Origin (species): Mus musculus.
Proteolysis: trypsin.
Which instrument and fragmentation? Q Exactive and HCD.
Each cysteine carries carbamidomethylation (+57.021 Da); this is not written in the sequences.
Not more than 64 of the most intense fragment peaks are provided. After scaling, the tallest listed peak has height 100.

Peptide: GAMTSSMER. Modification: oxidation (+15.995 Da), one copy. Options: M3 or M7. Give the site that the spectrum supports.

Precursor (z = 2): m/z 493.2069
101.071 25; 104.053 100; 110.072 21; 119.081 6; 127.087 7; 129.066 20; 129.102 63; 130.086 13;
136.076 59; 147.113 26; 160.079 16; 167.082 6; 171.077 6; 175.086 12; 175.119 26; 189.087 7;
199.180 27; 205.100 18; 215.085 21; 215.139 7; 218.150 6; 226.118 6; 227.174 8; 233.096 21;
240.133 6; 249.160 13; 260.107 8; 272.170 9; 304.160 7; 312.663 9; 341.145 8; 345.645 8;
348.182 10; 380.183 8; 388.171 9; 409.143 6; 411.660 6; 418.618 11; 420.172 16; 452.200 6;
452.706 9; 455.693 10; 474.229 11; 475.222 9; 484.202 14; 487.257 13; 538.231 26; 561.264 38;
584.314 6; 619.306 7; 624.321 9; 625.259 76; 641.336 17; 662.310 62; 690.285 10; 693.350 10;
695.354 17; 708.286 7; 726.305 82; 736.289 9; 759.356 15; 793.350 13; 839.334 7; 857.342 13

The residue carrying it is M7: GAMTSSM(ox)ER. It is M7, and not M3, that fits y4 at 538.231, y5 at 625.259 and y6 at 726.305.

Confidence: near certain, 99%
Peak identities:
a2: 101.07
Imm-M: 104.05
b2: 129.07
y1: 175.12
b3: 260.11
y2: 304.16
y7-H2O²⁺: 420.17
y8-H2O²⁺: 455.69
y4-CH4SO: 474.23
precursor-H2O²⁺: 484.20
y4: 538.23
y5-CH4SO: 561.26
y5: 625.26
y6-CH4SO: 662.31
y6: 726.31
y7-CH4SO: 793.35
y7-H2O: 839.33
y7: 857.34